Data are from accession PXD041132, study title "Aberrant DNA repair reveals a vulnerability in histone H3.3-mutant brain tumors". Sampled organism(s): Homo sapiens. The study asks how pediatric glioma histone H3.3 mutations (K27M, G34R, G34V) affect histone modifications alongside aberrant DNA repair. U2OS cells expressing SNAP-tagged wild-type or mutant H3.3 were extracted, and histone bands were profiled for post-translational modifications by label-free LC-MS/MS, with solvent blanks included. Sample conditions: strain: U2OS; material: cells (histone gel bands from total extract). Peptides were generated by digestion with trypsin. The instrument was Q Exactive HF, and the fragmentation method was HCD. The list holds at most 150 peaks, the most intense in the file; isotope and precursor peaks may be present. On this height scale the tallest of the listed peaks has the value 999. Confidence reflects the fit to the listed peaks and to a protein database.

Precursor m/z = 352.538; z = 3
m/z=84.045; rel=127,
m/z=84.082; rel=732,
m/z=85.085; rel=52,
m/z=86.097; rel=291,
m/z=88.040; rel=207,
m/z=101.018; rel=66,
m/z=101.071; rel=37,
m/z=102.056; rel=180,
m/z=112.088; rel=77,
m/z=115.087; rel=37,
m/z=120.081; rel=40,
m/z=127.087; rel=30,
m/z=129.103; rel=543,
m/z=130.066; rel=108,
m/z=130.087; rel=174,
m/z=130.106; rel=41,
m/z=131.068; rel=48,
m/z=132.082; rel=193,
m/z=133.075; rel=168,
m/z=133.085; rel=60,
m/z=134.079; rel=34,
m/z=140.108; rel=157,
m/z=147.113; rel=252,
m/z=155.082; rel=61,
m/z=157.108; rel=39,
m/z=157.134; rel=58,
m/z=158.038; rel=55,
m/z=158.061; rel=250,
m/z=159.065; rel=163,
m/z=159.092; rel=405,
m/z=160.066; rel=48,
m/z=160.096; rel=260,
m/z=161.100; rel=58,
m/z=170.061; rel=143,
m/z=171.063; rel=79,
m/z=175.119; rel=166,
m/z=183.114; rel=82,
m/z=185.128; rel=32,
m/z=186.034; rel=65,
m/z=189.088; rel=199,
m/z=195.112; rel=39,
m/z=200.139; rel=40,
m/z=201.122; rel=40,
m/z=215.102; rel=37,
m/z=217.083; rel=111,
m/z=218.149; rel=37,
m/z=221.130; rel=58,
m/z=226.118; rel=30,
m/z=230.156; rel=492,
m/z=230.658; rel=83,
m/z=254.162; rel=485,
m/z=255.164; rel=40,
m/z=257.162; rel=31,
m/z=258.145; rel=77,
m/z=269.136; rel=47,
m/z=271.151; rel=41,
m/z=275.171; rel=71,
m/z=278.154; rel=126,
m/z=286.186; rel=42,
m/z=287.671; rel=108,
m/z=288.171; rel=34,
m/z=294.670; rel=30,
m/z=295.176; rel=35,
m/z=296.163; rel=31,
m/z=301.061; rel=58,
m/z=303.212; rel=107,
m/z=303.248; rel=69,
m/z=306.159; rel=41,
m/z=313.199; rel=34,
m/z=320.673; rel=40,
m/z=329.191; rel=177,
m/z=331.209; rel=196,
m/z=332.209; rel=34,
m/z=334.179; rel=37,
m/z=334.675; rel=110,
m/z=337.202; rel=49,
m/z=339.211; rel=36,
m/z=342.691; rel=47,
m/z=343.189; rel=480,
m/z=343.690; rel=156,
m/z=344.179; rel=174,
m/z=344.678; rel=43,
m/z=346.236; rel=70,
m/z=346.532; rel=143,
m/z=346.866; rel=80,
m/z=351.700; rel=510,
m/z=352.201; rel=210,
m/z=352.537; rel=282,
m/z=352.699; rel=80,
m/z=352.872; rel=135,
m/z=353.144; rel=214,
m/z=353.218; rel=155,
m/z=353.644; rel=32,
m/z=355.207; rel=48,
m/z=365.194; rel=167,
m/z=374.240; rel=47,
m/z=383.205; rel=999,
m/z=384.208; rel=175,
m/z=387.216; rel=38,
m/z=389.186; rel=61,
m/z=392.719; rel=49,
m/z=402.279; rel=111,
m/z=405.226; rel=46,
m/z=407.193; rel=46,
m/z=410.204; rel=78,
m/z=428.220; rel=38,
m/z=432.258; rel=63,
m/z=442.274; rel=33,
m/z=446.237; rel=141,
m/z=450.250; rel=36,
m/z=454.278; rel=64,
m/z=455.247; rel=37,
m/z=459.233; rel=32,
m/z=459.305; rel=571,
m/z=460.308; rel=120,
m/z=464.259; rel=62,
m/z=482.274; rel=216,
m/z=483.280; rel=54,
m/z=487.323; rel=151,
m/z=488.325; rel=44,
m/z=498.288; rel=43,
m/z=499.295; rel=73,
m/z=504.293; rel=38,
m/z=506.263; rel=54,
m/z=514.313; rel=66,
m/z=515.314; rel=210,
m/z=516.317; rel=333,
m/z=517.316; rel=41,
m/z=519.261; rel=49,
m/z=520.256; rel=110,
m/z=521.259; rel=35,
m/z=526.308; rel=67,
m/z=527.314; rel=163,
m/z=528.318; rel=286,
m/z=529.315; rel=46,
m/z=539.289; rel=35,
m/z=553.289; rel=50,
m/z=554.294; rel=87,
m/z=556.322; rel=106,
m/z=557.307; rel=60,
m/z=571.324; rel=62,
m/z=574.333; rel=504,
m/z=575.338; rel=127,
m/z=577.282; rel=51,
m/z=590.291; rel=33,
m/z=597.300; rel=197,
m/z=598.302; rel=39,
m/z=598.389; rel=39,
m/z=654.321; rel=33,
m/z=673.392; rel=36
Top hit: RPEVDGVRK
Match confidence: confident
Not ruled out: none
Formula: C44H78N16O14
Bonds covered: 8 of 8
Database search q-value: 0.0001
Protein: Putative hydrolase DDAH2 (DDAH2, O95865)
Location: 97-105
Organism: Homo sapiens
Observed mass: 1054.592 Da
Fragment assignments: y1 (147.113); y2 (303.212); y3 (402.279); y4 (459.305); y4 2+ (230.156); y5 (574.333); y5 2+ (287.671); y6 2+ (337.202); y8 2+ (450.250); b2 (254.162); b3 (383.205); b4 (482.274); b5 (597.300); b6 (654.321); b8 2+ (455.247); y1-H2O (129.103); y1-NH3 (130.087); y2-NH3 (286.186); y4-NH3 (442.274); y5-H2O (556.322); y5-NH3 (557.307); y7-H2O 2+ (392.719); b3-H2O (365.194); b4-H2O (464.259); a3 (355.207); a4 (454.278); p-H2O 3+ (346.532); p 3+ (352.537); internal GVR (313.199); imm(E-H2O) (84.045); imm(K-NH3) (84.082); imm(D) (88.040); imm(E) (102.056); imm(R-NH3) (112.088); imm(K-NH3) iso1 (85.085); y1-H2O iso1 (130.106); y4 2+ iso1 (230.658); b2 iso1 (255.164); y5 2+ iso1 (288.171); p-H2O 3+ iso1 (346.866); p 3+ iso1 (352.872); b3 iso1 (384.208); y4 iso1 (460.308); b4 iso1 (483.280); y5 iso1 (575.338); b5 iso1 (598.302)